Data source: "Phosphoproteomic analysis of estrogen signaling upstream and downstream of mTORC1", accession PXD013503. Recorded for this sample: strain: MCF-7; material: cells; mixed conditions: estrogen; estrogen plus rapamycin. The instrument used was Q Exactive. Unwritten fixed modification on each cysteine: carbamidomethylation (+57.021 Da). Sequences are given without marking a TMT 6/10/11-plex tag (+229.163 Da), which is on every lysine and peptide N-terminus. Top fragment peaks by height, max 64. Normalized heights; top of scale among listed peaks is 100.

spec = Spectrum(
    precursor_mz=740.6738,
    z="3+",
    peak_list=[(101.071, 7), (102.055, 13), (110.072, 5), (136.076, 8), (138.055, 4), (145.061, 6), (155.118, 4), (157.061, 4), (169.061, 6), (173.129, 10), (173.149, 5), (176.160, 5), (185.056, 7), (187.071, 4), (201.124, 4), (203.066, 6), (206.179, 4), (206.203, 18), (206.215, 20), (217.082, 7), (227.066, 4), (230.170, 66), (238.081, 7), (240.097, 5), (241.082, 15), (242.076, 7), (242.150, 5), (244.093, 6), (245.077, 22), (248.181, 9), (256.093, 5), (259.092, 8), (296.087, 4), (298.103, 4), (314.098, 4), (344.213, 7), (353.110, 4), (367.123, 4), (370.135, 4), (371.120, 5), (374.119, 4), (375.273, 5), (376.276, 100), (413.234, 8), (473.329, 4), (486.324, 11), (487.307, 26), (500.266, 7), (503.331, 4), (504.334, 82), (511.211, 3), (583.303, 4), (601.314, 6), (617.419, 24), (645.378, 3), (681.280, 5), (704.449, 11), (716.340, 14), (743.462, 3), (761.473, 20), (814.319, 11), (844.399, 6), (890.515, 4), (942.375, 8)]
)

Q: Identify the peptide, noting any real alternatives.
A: NS[+79.9663]STDQGSDEEGSLQK [0.85]; or NSS[+79.9663]TDQGSDEEGSLQK [0.10]
The peaks do not settle the modification site.

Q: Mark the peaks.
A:
101.071 imm. Q
102.055 imm. E
145.061 int GS
169.061 int EG-H2O
173.129 int SL-CO
185.056 int SD-H2O
187.071 int EG
201.124 int SL
203.066 int SD
217.082 int TD
227.066 int DE-H2O
230.170 tag ion
241.082 int EE-H2O
242.150 int LQ
244.093 int DQ
245.077 int DE
259.092 int EE
344.213 b1
374.119 int DEE
376.276 y1
413.234 b2-H3PO4
486.324 y2-H2O
487.307 y2-NH3
500.266 b3-H3PO4
504.334 y2
511.211 b2
601.314 b4-H3PO4
617.419 y3
681.280 b4-H2O
704.449 y4
716.340 b5-H3PO4
743.462 y5-H2O
761.473 y5
814.319 b5
844.399 b6-H3PO4
890.515 y6
942.375 b6